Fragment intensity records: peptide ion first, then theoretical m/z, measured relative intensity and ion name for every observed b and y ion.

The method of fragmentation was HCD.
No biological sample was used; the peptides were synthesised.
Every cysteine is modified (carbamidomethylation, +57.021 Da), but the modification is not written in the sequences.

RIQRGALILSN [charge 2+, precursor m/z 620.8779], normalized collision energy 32
133.0608 32 y1
220.0928 60 y2
333.1768 7 y3
341.7090 14 b6^2
398.2510 30 b3
454.7931 57 b8^2
511.3351 87 b9^2
554.3521 18 b4
554.8511 100 b10^2
1084.6473 14 y10

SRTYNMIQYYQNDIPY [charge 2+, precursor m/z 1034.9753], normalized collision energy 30
182.0812 1 y1
244.1404 1 b2
279.1339 100 y2
392.2180 1 y3
497.7424 1 b8^2
508.2514 1 b4
579.2740 1 b9^2
622.2944 3 b5
753.3348 6 b6
866.4189 14 b7
994.4775 21 b8
1157.5408 16 b9
1320.6041 8 b10
1448.6627 3 b11
1677.7325 51 b13
1790.8167 9 b14

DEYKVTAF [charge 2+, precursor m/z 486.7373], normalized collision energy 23
166.0863 100 y1
237.1234 26 y2
245.0768 65 b2
338.1711 4 y3
364.7025 2 y6^2
368.6792 2 b6^2
404.1978 5 b7^2
408.1401 5 b3
429.2238 1 y7^2
437.2395 3 y4
536.2351 3 b4
565.3344 20 y5
635.3035 8 b5
728.3978 82 y6
736.3512 19 b6
807.3883 44 b7
857.4404 1 y7

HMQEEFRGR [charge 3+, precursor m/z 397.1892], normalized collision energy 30
175.1190 10 y1
232.1404 9 y2
268.1586 36 y4^2
269.1067 13 b2
332.6799 8 y5^2
461.2305 29 y7^2
526.2078 5 b4
526.7507 100 y8^2
535.3099 1 y4
655.2504 5 b5
793.3951 2 y6

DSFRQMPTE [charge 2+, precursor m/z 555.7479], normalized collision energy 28
148.0604 42 y1
203.0663 4 b2
249.1081 13 y2
317.6508 3 b5^2
346.1609 58 y3
383.1711 7 b6^2
431.6974 4 b7^2
477.2014 3 y4
482.2213 4 b8^2
506.2358 5 b4
634.2944 18 b5
761.3610 5 y6
765.3348 100 b6
908.4294 4 y7
963.4353 16 b8

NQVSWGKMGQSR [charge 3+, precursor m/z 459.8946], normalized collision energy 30
175.1190 7 y1
243.1088 26 b2
262.1510 5 y2
289.6394 2 y5^2
342.1772 1 b3
353.6869 7 y6^2
382.1976 45 y7^2
390.2096 5 y3
429.2092 2 b4
447.2310 43 y4
475.2373 40 y8^2
518.7533 100 y9^2
568.2875 48 y10^2
578.2715 56 y5
632.3168 2 y11^2
706.3665 11 y6
763.3879 47 y7
949.4672 5 y8
1036.4993 4 y9

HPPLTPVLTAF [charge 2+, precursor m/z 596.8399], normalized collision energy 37
166.0863 89 y1
235.1190 25 b2
237.1234 28 y2
273.6554 2 b5^2
322.1818 14 b6^2
338.1711 2 y3
371.7159 4 b7^2
428.2580 2 b8^2
445.2558 9 b4
478.7818 3 b9^2
514.3004 3 b10^2
546.3035 53 b5
742.4246 100 b7
855.5087 30 b8
956.5564 5 b9
1027.5935 3 b10

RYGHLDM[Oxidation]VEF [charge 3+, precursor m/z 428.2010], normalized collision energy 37
166.0863 24 y1
257.6297 12 b4^2
314.1717 4 b5^2
320.1717 1 b2
371.6852 100 b6^2
377.1932 5 b3
445.2029 18 b7^2
514.2521 26 b4
627.3362 3 b5
742.3631 12 b6
889.3985 2 b7

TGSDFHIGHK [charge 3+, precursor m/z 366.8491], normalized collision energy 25
147.1128 13 y1
159.0764 20 b2
227.6423 1 y4^2
246.1084 2 b3
284.1717 5 y2
296.1717 9 y5^2
323.1350 1 b6^2
341.1932 20 y3
361.1354 3 b4
369.7059 30 y6^2
427.2194 13 y7^2
454.2773 22 y4
470.7354 41 y8^2
476.7172 4 b9^2
499.2462 100 y9^2
508.2038 1 b5
591.3362 17 y5
645.2627 2 b6
738.4045 6 y6
758.3468 1 b7
815.3682 1 b8
853.4315 4 y7

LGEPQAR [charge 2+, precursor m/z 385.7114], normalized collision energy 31
171.1128 25 b2
175.1190 26 y1
236.1373 15 y4^2
246.1561 8 y2
300.1554 3 b3
374.2146 8 y3
471.2674 100 y4
600.3100 11 y5
657.3315 65 y6